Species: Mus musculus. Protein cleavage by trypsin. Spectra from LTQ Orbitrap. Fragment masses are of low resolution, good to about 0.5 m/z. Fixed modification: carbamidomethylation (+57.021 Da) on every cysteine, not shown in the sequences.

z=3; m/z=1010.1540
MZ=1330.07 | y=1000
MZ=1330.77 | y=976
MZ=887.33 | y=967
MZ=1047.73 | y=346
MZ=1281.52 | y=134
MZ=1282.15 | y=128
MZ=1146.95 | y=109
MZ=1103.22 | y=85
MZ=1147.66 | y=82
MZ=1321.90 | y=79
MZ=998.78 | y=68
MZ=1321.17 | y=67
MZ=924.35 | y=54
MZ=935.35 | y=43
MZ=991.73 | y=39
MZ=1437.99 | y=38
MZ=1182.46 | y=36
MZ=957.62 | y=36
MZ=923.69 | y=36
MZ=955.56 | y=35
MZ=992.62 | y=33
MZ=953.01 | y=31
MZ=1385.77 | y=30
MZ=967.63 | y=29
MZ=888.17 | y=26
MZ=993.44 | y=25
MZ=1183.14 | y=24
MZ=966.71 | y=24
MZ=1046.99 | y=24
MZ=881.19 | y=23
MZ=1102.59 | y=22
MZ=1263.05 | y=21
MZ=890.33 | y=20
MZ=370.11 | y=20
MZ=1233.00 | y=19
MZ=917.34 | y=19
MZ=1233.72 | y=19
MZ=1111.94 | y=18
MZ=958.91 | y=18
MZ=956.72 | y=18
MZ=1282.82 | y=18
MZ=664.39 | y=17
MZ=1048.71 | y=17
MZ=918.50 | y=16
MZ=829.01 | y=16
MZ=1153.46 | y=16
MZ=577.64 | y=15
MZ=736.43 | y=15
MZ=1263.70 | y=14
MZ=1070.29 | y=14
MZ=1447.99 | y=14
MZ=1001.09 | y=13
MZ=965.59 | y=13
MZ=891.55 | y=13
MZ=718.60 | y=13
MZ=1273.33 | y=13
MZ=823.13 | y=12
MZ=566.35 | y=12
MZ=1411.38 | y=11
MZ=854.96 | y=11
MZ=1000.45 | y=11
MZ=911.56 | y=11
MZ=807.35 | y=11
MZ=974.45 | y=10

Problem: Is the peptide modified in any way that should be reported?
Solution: Yes. On the peptide: a heavy SILAC label on R21 and a heavy SILAC label on K29.

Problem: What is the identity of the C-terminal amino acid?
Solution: Lysine, symbol K.

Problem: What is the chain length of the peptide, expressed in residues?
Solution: 29 amino acid residues.

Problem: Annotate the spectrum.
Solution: 890.33 = y8, 955.56 = y17^2, 1047.73 = y19^2 +PS, 1146.95 = y21^2 +AQ, 1182.46 = y22^2 +A, 1281.52 = y24^2 +PT, 1330.07 = y25^2 +P, 887.33 = y25^3, 1437.99 = y27^2 +SQ, 935.35 = b10, 1321.17 = y25-H2O^2

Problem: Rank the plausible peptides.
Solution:
1) GPSQPPTAAQPSGPVNMEETR(+6.02)PEGGYFSK(+6.02): 99%

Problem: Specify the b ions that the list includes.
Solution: b10.